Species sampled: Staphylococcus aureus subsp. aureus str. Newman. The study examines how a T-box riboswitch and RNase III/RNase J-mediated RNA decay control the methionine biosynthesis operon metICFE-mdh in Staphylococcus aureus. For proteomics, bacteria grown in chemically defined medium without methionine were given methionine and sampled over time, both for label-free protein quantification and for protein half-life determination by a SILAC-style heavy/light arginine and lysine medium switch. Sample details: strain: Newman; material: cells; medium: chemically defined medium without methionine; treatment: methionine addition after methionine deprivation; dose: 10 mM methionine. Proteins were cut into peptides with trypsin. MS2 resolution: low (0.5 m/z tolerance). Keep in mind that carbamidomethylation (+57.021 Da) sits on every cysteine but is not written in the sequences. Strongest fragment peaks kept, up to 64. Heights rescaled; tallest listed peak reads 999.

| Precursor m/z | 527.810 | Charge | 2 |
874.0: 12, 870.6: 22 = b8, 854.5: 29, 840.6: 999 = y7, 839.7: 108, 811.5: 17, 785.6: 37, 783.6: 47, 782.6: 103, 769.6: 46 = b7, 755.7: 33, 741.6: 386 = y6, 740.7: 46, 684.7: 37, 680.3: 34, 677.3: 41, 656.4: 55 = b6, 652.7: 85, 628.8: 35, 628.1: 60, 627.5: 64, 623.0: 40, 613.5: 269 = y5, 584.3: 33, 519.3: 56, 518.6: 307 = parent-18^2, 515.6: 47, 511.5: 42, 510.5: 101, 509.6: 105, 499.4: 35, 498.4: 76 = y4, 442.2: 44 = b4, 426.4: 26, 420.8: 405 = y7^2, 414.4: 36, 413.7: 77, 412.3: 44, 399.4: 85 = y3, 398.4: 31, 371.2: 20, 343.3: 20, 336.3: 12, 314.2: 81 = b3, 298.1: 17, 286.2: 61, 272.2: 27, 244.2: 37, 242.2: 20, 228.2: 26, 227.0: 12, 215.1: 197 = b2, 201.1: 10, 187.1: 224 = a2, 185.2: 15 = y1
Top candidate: TIVQDVLTR(+10)
Certainty: 0.99
Mods: a heavy SILAC label on R9
Calculated mass: 1053.6058 Da
Intensity explained: 65%
Backbone bonds with an ion: 7 of 8
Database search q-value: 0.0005
From protein: Uncharacterized protein (NWMN_0341, A0A0H3K672)
Location: 72-80
Precursor neutral mass: 1053.605 Da
Residues whose order the peaks leave open: T1-I2